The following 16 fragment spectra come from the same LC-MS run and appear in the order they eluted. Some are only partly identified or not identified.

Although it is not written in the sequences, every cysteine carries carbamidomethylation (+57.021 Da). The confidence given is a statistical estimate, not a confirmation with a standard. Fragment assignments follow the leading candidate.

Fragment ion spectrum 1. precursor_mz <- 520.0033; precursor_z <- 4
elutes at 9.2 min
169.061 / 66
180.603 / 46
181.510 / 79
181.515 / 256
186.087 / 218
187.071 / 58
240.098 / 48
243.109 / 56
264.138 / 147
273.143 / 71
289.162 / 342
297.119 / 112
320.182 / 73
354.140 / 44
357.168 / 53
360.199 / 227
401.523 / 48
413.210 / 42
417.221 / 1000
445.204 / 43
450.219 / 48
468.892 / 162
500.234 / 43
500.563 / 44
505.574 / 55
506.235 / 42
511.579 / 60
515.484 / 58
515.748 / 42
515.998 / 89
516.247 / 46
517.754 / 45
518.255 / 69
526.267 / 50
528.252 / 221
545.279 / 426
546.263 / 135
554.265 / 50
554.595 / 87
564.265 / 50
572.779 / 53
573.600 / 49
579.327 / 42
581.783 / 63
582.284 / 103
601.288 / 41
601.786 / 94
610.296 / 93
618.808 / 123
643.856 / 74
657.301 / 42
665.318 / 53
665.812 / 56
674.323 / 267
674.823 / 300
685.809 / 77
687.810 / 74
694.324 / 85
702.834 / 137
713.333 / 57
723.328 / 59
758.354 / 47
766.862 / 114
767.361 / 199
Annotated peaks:
289.16,y3 +GGR
360.20,y4 +A
180.60,y4++
417.22,y5 +G
545.28,y6 +Q
273.14,y6++
572.78,y12++
517.75,b9++
581.78,b10++ +Q
610.30,b11++ +G
674.32,b12++ +Q
702.83,b13++ +G
468.89,b13+++
766.86,b14++ +Q
511.58,b14+++
554.27,b15+++ +Q
528.25,y6-NH3
713.33,y8-NH3
357.17,y8-NH3++
564.27,y12-NH3++
297.12,b3-H2O
601.29,b11-H2O++
601.79,b11-NH3++
665.32,b12-H2O++
665.81,b12-NH3++
694.32,b13-NH3++
758.35,b14-NH3++
515.75,parent-NH3++++
186.09,internal AN
243.11,internal GQG
516.00,parent-NH3++++ 13C
516.25,parent-NH3++++ 13C2
554.60,b15+++ 13C
674.82,b12++ 13C
767.36,b14++ 13C
First choice: EANHKPQQTQGQGQQGAGGR - 0.99
Calculated mass: 2075.9845 Da
Intensity explained: 71%
Bonds covered: 10 of 19
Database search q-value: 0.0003
Source protein: Glutamine amidotransferase type-2 domain-containing protein (CHLRE_09g391171v5, A0A2K3DE63)
Protein's organism: Chlamydomonas reinhardtii
Neutral mass: 2075.984 Da

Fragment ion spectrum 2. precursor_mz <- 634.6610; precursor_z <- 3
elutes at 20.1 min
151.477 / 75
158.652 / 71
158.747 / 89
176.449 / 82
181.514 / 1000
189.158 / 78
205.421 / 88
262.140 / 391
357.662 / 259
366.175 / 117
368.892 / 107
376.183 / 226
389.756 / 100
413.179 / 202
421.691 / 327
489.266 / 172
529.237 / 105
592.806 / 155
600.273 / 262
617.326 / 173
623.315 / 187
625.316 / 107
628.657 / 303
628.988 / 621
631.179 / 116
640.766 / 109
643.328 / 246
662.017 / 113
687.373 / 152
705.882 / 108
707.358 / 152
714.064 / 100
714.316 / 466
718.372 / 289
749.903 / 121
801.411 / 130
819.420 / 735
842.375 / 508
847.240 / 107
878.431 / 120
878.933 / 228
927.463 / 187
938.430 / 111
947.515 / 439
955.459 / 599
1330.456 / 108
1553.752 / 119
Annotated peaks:
262.14,y2 +DK
376.18,y3 +N
489.27,y4 +L
617.33,y5 +Q
718.37,y6 +T
819.42,y7 +T
947.52,y8 +K
687.37,y12++
529.24,b4
600.27,b5 +A
714.32,b6 +N
357.66,b6++
842.38,b7 +Q
421.69,b7++
955.46,b8 +L
592.81,b10++ +KT
643.33,b11++ +T
707.36,b12++ +Q
878.43,b15++ +LND
801.41,y7-H2O
413.18,b7-NH3++
938.43,b8-NH3
927.46,a8
628.66,parent-H2O+++
628.99,parent-NH3+++
878.93,b15++ 13C
First choice: NREEANQLKTTQLNDK - 0.99
Calculated mass: 1900.9603 Da
Intensity explained: 71%
Bonds covered: 12 of 15
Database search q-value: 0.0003
Neutral mass: 1900.961 Da

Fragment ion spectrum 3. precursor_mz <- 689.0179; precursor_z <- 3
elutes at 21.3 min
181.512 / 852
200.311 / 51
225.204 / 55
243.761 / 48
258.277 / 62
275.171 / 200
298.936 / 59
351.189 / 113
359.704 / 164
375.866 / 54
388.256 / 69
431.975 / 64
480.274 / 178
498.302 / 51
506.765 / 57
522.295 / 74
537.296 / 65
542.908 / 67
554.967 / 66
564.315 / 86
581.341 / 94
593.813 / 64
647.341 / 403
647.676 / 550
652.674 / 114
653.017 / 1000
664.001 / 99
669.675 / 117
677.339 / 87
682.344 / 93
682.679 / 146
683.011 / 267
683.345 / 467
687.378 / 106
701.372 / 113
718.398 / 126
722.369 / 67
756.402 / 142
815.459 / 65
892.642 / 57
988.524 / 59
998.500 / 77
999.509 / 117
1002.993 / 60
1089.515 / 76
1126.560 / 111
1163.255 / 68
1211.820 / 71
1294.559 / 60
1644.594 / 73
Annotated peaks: none made
First choice: unidentified
Neutral mass: 2064.032 Da

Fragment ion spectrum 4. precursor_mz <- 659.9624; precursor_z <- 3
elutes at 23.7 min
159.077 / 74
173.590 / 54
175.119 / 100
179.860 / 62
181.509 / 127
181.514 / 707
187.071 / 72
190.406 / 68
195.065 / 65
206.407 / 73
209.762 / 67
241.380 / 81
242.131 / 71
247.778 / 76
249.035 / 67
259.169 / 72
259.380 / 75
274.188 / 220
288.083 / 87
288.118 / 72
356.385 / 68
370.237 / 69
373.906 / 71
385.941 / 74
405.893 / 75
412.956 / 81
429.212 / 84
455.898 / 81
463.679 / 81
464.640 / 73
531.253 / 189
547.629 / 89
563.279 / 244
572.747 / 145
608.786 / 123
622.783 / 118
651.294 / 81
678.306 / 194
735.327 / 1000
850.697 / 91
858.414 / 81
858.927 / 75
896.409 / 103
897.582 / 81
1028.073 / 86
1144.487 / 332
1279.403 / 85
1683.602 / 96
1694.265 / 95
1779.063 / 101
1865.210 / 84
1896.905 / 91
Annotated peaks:
175.12,y1 +R
274.19,y2 +V
563.28,y5 +SSD
678.31,y6 +D
735.33,y7 +G
896.41,y18++
187.07,b2 +GE
531.25,b5 +STR
429.21,b9++
1144.49,b12 +GDD
572.75,b12++
159.08,a2
288.08,internal GDD
First choice: GESTRPSAAGDDVGDSSDVR - 0.90
Calculated mass: 1976.8672 Da
Intensity explained: 43%
Bonds covered: 9 of 19
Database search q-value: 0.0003
Neutral mass: 1976.865 Da

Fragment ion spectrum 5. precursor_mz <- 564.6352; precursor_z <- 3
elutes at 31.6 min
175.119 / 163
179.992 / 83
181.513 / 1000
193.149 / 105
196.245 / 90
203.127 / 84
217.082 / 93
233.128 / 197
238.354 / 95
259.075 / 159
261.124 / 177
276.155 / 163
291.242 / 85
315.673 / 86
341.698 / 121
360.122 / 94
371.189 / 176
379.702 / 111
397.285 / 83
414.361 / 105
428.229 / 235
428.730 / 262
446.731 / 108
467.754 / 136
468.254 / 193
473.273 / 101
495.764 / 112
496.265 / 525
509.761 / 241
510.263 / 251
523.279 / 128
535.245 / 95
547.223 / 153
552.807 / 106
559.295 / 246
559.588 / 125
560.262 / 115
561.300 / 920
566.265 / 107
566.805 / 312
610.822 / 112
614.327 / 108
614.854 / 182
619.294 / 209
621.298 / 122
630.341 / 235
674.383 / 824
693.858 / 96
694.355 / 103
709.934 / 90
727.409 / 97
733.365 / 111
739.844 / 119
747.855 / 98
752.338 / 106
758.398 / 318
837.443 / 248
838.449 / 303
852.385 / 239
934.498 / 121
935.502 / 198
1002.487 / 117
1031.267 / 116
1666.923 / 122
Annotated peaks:
175.12,y1 +R
561.30,y5
674.38,y6 +L
837.44,y7 +Y
934.50,y8 +P
467.75,y8++
630.34,b5
315.67,b5++
758.40,b6 +Q
379.70,b6++
428.23,b7++ +P
509.76,b8++ +Y
371.19,b6-NH3++
510.26,b8++ 13C
First choice: VKRMDQPYLSEAVR - 0.90
Calculated mass: 1690.8825 Da
Intensity explained: 34%
Bonds covered: 6 of 13
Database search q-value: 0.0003
Source protein: Uncharacterized protein (CHLRE_02g091900v5, A0A2K3E1D8)
Protein's organism: Chlamydomonas reinhardtii
Neutral mass: 1690.884 Da

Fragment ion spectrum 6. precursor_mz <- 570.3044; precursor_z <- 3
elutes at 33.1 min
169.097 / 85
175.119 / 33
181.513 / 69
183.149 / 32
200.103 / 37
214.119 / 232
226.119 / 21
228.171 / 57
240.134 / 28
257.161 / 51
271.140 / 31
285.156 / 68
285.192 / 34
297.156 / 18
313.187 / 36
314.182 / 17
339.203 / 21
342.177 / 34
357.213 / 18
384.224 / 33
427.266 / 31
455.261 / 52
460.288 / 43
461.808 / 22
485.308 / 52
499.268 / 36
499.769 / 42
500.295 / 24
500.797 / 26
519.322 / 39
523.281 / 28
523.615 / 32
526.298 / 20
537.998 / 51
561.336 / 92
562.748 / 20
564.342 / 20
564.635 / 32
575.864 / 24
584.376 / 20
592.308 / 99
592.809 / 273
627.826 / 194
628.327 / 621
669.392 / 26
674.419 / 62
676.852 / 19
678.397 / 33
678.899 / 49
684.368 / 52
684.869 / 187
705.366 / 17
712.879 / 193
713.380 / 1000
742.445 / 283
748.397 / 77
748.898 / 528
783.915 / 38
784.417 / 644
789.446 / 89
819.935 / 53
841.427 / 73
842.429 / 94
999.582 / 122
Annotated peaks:
175.12,y1 +R
841.43,y8
499.27,y9++ +R
592.31,y10++ +W
627.83,y11++ +A
684.37,y12++ +L
712.88,y13++ +G
748.40,y14++ +A
783.92,y15++ +A
214.12,b3 +AAA
285.16,b4 +A
342.18,b5 +G
455.26,b6 +L
526.30,b7 +A
257.16,a4
314.18,a5
427.27,a6
564.64,parent-NH3+++
499.77,y9++ 13C
First choice: AAAAGLAWRPAGQQGQR - 0.99
Calculated mass: 1707.8917 Da
Intensity explained: 21%
Bonds covered: 9 of 16
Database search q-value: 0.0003
Source protein: Uncharacterized protein (CHLRE_11g467564v5, A8JF20)
Protein's organism: Chlamydomonas reinhardtii
Neutral mass: 1707.891 Da
Further peaks fit a co-eluting peptide: VKKEVKPIDITATLR [z=3] - b2 228.17, y4 460.29, b4 485.31, y5 561.34, b5 584.38, y6 674.42, y7 789.45, y9 999.58

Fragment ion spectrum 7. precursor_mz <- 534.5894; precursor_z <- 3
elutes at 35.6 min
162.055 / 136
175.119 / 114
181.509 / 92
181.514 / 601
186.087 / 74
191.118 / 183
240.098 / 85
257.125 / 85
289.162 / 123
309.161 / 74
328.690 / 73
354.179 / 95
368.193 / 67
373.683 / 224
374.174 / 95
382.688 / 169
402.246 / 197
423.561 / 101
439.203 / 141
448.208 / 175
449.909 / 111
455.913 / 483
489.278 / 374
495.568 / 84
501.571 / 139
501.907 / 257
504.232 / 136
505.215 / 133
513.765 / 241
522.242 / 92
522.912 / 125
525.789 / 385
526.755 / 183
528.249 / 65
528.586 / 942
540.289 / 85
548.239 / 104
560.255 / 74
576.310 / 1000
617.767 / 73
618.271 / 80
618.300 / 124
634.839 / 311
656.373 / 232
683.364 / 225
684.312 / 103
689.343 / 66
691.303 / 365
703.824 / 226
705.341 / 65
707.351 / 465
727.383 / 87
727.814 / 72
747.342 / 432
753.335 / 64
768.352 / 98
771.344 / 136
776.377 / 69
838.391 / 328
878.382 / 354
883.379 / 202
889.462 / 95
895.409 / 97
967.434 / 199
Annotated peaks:
175.12,y1 +R
289.16,y2 +N
402.25,y3 +L
489.28,y4 +S
576.31,y5 +S
707.35,y6 +M
354.18,y6++
838.39,y7 +M
967.43,y8 +E
257.13,b2 +QQ
522.24,b4 +QH
382.69,b6++ +LE
895.41,b7 +M
448.21,b7++
689.34,y6-H2O
240.10,b2-NH3
504.23,b4-H2O
505.22,b4-NH3
618.30,b5-NH3
309.16,b5-H2O++
747.34,b6-NH3
373.68,b6-H2O++
374.17,b6-NH3++
878.38,b7-NH3
439.20,b7-H2O++
548.24,b9-H2O++
528.59,parent-H2O+++
First choice: QQQHLEMMSSLNR - 0.99
Calculated mass: 1600.7450 Da
Intensity explained: 51%
Bonds covered: 10 of 12
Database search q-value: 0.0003
Source protein: Uncharacterized protein (CHLRE_18g749797v5, A0A2K3CNK3)
Protein's organism: Chlamydomonas reinhardtii
Neutral mass: 1600.746 Da

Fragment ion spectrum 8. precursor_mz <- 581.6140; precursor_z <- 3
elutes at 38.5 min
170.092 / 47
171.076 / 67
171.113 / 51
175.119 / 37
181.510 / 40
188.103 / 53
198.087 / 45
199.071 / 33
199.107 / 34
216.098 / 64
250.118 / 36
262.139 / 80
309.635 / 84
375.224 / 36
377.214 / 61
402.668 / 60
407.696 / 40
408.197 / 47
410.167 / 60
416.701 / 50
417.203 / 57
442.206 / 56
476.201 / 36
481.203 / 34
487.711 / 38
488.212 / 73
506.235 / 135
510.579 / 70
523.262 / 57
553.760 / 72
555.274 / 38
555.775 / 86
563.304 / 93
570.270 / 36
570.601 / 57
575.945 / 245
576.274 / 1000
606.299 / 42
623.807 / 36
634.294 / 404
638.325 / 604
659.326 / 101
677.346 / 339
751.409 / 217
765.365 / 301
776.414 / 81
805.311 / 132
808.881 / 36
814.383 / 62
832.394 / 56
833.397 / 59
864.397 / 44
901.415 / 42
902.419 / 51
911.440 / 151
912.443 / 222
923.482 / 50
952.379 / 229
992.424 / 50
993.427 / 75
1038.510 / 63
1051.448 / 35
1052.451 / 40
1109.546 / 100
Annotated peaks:
175.12,y1 +R
377.21,y3 +TT
638.33,y6 +GGF
751.41,y7 +L
911.44,y8 +C
1109.55,y10 +PT
555.27,y10++
506.24,b4
634.29,b5 +Q
832.39,b7 +PT
416.70,b7++
992.42,b8 +C
814.38,b7-H2O
407.70,b7-H2O++
487.71,b8-H2O++
606.30,a5
833.40,b7 13C
First choice: RYGEQPTCLGGFTTR - 0.99
Calculated mass: 1741.8206 Da
Intensity explained: 31%
Bonds covered: 7 of 14
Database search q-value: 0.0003
Source protein: Tubulin--tyrosine ligase-like protein 9 (CHLRE_06g300250v5, A0A2K3DQX8)
Protein's organism: Chlamydomonas reinhardtii
Neutral mass: 1741.820 Da
Further peaks fit a co-eluting peptide: QSPDAHADFVNSTLDK [z=3] - b2 216.10, y2 262.14, y3 375.22, y5 563.30, y6 677.35, y7 776.41, y8 923.48, y9 1038.51

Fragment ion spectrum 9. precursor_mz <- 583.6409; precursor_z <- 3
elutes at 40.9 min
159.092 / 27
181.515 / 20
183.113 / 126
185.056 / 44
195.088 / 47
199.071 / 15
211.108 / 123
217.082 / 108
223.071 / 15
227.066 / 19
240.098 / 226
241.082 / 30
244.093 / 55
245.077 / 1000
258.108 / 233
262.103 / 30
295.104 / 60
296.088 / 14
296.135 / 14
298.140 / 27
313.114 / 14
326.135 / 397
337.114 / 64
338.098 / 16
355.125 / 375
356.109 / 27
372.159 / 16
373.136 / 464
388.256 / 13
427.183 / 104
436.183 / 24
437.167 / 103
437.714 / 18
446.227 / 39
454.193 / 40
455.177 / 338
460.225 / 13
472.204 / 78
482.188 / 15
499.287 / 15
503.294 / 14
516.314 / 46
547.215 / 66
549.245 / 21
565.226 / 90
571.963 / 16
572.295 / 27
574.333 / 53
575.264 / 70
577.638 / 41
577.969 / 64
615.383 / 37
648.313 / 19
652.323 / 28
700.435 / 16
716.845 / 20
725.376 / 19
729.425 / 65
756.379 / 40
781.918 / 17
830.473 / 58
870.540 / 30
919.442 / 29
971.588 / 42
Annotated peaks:
388.26,y3 +QLK
516.31,y4 +Q
615.38,y5 +V
729.43,y6 +N
830.47,y7 +T
725.38,y12++
781.92,y13++ +L
756.38,b6
919.44,b7 +Y
460.23,b7++
499.29,y4-NH3
577.64,parent-H2O+++
577.97,parent-NH3+++
159.09,imm(W)
First choice: WLRDQGYTNVQQLK - 0.90
Calculated mass: 1747.9006 Da
Intensity explained: 9%
Bonds covered: 8 of 13
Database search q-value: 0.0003
Source protein: Uncharacterized protein (CHLRE_14g630950v5, A8IUT5)
Protein's organism: Chlamydomonas reinhardtii
Neutral mass: 1747.901 Da

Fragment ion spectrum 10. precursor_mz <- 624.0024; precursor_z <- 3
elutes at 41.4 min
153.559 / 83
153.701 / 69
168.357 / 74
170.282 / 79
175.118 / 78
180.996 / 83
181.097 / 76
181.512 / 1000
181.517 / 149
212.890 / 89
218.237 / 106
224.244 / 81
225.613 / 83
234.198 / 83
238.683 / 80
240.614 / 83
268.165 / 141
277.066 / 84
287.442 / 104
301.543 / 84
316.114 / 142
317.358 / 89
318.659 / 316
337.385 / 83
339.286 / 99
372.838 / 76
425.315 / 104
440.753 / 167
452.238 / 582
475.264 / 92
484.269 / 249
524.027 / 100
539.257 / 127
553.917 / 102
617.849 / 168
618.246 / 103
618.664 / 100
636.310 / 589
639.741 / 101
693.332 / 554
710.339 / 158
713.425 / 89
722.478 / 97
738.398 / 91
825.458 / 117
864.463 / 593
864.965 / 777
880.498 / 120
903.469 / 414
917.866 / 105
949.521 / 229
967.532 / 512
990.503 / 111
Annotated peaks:
175.12,y1 +R
539.26,y5
636.31,y6 +P
318.66,y6++
693.33,y7 +G
903.47,y9 +PL
452.24,y9++
990.50,y10 +S
864.46,y17++
880.50,b9
440.75,b9++
967.53,b10 +S
484.27,b10++
617.85,b13++ +PLG
738.40,b16++ +PGS
949.52,b10-H2O
475.26,b10-H2O++
268.17,internal PLG
864.97,y17++ 13C
First choice: AASGVRPQLSPLGPGSYGR - 0.90
Calculated mass: 1868.9857 Da
Intensity explained: 59%
Bonds covered: 8 of 18
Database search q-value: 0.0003
Source protein: Uncharacterized protein (CHLRE_07g326750v5, A0A2K3DJK0)
Protein's organism: Chlamydomonas reinhardtii
Neutral mass: 1868.985 Da

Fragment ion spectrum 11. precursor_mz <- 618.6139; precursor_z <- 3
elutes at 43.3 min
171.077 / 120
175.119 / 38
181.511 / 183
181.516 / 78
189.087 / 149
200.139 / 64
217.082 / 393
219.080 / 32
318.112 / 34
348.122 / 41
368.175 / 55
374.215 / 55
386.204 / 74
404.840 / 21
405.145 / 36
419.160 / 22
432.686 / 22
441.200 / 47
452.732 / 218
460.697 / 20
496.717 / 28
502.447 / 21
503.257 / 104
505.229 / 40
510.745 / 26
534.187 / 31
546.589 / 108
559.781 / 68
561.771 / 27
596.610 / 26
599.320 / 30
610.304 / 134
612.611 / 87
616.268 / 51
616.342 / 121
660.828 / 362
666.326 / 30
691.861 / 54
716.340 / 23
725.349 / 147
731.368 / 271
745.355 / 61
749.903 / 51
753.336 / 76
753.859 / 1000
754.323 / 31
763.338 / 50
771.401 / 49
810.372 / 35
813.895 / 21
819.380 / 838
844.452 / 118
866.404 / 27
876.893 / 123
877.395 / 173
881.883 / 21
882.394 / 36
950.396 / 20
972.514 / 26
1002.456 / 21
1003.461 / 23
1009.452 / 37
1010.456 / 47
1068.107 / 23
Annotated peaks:
175.12,y1 +R
452.73,y6++
559.78,y8++ +VD
610.30,y9++ +T
660.83,y10++ +T
725.35,y11++ +E
753.86,y12++ +G
819.38,y13++ +M
546.59,y13+++
876.89,y14++ +D
217.08,b2 +TD
348.12,b3 +M
405.15,b4 +G
534.19,b5 +E
1002.46,y7-NH3
716.34,y11-H2O++
810.37,y13-H2O++
189.09,a2
612.61,parent-H2O+++
318.11,internal MGE
419.16,internal MGET
877.40,y14++ 13C
1003.46,y7-NH3 13C
First choice: TDMGETTVDNRCWIR - 0.99
Calculated mass: 1852.8196 Da
Intensity explained: 64%
Bonds covered: 9 of 14
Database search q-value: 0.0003
Neutral mass: 1852.820 Da
Further peaks fit a co-eluting peptide: NLEHMQQQLDLEAQR [z=3] - y3 374.22, y4 503.26, y5 616.34, y6 731.37, b6 753.34, y7 844.45, y8 972.51, b8 1009.45

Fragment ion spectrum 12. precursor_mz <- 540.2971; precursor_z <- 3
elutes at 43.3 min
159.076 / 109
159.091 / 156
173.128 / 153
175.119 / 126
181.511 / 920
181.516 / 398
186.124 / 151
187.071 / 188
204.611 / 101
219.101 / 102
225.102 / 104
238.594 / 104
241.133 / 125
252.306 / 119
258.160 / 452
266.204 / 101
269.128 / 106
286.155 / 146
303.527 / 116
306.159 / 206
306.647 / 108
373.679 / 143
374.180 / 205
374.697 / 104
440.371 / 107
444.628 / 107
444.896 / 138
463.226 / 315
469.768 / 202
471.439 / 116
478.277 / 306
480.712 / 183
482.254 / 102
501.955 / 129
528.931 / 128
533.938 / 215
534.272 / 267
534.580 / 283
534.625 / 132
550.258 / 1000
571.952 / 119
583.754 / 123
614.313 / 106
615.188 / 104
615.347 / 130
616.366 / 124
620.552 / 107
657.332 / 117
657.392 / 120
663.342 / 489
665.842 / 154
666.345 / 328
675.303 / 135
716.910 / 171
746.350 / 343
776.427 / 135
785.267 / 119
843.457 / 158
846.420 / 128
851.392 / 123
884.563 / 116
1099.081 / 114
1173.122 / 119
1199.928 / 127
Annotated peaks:
175.12,y1 +R
463.23,y4 +SSN
550.26,y5 +S
663.34,y6 +L
776.43,y7 +L
716.91,y13++
478.28,y13+++
501.96,y14+++ +A
187.07,b2 +DA
614.31,b6
843.46,b8 +TK
615.35,y11-H2O++
469.77,b9-H2O++
159.08,a2
534.63,parent-NH3+++
First choice: DAGKEITKLLSSSNR - 0.98
Calculated mass: 1617.8686 Da
Intensity explained: 31%
Bonds covered: 8 of 14
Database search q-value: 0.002
Neutral mass: 1617.869 Da

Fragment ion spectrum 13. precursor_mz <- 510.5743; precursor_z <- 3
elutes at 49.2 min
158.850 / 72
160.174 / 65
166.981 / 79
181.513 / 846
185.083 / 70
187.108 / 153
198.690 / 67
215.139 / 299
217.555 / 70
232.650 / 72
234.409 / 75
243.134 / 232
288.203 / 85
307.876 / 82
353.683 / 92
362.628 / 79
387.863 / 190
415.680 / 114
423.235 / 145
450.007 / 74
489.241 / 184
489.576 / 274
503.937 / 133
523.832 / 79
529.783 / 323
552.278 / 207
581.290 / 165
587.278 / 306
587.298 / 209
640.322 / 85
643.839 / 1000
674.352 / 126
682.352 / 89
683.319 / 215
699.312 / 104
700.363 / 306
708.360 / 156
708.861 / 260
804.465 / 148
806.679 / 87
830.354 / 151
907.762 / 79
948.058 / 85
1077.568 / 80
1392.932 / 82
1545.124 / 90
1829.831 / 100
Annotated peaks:
423.24,y3 +TFR
552.28,y4 +E
683.32,y5 +M
830.35,y6 +M(ox)
415.68,y6++
587.28,b5
700.36,b6 +I
682.35,b6-H2O
489.24,parent-CH4SO+++
489.58,parent-CH4SO+++ 13C
First choice: ERATEIM(ox)METFR - 0.60 / ERATEIMM(ox)ETFR - 0.30
The site of the modification is ambiguous.
Source protein: Actin-related protein (ACT2, O24426)
Protein's organism: Chlamydomonas reinhardtii
Neutral mass: 1528.701 Da

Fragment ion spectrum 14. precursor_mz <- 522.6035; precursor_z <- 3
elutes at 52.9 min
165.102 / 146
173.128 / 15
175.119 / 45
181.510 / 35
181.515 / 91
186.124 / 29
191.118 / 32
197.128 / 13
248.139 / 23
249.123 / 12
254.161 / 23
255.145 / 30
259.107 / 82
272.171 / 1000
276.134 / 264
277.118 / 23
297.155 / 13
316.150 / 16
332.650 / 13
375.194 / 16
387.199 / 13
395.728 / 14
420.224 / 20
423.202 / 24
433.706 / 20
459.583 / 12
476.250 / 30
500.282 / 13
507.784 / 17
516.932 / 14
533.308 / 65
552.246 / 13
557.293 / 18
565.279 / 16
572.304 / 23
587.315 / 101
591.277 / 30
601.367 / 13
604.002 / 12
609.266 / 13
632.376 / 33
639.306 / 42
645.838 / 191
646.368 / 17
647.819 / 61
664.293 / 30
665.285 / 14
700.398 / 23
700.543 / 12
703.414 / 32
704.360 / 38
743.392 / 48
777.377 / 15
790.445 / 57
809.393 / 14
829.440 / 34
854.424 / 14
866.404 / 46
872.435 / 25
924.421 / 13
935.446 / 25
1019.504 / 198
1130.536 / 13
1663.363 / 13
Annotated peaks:
175.12,y1 +R
272.17,y2 +P
387.20,y3 +D
500.28,y4 +I
587.32,y5 +S
700.40,y6 +I
829.44,y7 +E
507.78,y9++ +GK
572.30,y10++ +E
645.84,y11++ +F
276.13,b2 +FQ
423.20,b3 +F
552.25,b4 +E
609.27,b5 +G
866.40,b7 +KE
433.71,b7++
647.82,b11++
254.16,y2-H2O
255.15,y2-NH3
259.11,b2-NH3
639.31,b11-NH3++
248.14,a2
516.93,parent-NH3+++
186.12,internal GK
249.12,internal FE-CO
277.12,internal FE
316.15,internal SID
First choice: FQFEGKEISIDPR - 0.99
Calculated mass: 1564.7886 Da
Intensity explained: 64%
Bonds covered: 11 of 12
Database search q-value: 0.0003
Neutral mass: 1564.789 Da

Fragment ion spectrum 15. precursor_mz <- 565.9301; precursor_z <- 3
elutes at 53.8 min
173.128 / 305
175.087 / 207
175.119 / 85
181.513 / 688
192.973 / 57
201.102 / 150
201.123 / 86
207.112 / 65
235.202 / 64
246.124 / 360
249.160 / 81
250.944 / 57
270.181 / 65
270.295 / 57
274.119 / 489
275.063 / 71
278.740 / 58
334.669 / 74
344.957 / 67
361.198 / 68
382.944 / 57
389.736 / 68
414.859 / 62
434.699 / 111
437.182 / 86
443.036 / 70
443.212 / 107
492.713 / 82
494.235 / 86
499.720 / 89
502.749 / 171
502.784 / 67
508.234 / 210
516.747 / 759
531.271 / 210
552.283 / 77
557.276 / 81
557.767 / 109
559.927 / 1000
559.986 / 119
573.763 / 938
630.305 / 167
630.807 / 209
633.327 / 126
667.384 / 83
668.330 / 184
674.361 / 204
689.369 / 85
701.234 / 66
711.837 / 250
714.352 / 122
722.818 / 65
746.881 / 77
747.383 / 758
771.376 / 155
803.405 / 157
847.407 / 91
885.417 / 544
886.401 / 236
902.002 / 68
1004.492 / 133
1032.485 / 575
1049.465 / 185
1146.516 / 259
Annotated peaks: none made
First choice: no reliable match
Neutral mass: 1694.768 Da

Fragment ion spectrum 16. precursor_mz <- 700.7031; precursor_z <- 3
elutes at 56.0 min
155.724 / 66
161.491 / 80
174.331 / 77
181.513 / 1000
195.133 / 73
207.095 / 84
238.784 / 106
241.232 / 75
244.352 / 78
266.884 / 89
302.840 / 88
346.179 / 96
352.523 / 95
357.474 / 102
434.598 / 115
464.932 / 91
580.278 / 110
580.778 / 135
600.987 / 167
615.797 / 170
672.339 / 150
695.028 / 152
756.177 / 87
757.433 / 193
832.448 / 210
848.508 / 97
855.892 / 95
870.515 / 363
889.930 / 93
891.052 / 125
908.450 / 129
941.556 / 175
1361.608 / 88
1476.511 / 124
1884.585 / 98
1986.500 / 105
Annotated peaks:
757.43,y8
870.52,y9 +L
941.56,y10 +A
832.45,y17++
600.99,y18+++ +H
908.45,b9
580.28,b11++ +NH
615.80,b12++ +A
672.34,b13++ +L
695.03,parent-NH3+++
580.78,b11++ 13C
First choice: DALHGLSDVNHALGGVQAGLR - 0.90
Calculated mass: 2099.0872 Da
Intensity explained: 38%
Bonds covered: 6 of 20
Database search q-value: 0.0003
Source protein: TIR domain-containing protein (CHLRE_06g278186v5, A0A2K3DP27)
Protein's organism: Chlamydomonas reinhardtii
Neutral mass: 2099.087 Da

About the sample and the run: The sample material stems from Chlamydomonas reinhardtii. Sample details: strain: CC-4422 (dhc1b-3, mt+); genotype: dhc1b-3 temperature-sensitive dynein-2 heavy chain mutant; material: cilia; treatment: 34 °C for 10 hours, in situ DSSO cross-linking; medium: Tris-acetate-phosphate (TAP); extract: DSSO cross-linked peptides, size exclusion chromatography fraction; fraction: SEC B12. The digest was prepared with trypsin. MS instrument: Orbitrap Eclipse.